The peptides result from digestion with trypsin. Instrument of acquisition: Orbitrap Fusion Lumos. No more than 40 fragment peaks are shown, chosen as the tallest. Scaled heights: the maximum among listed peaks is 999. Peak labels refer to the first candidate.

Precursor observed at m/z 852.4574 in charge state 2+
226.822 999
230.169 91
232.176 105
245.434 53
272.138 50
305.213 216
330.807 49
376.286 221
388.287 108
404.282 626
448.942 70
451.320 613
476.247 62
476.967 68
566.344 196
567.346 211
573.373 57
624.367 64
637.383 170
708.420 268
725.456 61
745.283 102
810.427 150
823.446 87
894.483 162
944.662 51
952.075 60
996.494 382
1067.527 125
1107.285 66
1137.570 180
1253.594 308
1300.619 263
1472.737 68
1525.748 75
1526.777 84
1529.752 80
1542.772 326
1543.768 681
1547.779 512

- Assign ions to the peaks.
  451.320  y1+ +K(tmtpro)
566.344  y2+ +D
637.383  y3+ +A
708.420  y4+ +A
823.446  y5+ +D
894.483  y6+ +A
1137.570  y9+ +GGE
404.282  b1+ +(tmtpro)-V
567.346  b2+ +Y
624.367  b3+ +G
810.427  b5+ +GE
996.494  b7+ +AD
1067.527  b8+ +A
1253.594  b10+ +AD
376.286  a1+
305.213  cleaved tag

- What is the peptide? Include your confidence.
  (tmtpro)-VYGGEADAADK(tmtpro) (0.99)

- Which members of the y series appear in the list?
  y1, y2, y3, y4, y5, y6 and y9.

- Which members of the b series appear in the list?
  b1, b2, b3, b5, b7, b8 and b10.